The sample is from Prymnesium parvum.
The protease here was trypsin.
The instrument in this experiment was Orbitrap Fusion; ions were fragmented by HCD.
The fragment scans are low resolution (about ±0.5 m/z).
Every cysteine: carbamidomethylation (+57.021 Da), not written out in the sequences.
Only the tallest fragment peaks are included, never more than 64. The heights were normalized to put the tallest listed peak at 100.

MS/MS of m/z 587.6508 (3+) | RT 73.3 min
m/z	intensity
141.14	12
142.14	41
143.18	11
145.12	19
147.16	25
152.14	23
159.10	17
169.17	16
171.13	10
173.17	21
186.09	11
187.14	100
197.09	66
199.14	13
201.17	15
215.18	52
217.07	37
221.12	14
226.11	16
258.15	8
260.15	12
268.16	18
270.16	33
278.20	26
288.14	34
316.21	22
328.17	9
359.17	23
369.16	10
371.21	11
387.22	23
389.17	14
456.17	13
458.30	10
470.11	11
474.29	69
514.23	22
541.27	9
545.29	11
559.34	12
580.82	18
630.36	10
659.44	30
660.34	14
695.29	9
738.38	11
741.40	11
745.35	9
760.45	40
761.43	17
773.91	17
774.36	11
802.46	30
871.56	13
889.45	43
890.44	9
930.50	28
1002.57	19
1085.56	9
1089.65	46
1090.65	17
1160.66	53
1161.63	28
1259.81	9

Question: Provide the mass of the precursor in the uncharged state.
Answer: It comes to 1759.931 Da, via (m/z − 1.00728) × 3.

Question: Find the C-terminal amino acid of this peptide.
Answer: The residue is lysine (K).

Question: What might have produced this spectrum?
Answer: LTASEVASLETGKPVMK
Probability correct: 0.99

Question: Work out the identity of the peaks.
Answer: 147.16 y1 | 187.14 a2 | 197.09 b2-H2O | 215.18 b2 | 258.15 a3 | 260.15 y2-H2O | 268.16 b3-H2O | 278.20 y2 | 371.21 b8-H2O^2 | 474.29 y4 | 545.29 y10^2 | 630.36 y12^2 | 659.44 y6 | 660.34 y6 13C | 738.38 y14^2 | 741.40 b8-H2O | 760.45 y7 | 761.43 y7 13C | 773.91 y15^2 | 889.45 y8 | 890.44 y8 13C | 1002.57 y9 | 1089.65 y10 | 1090.65 y10 13C | 1160.66 y11 | 1161.63 y11 13C | 1259.81 y12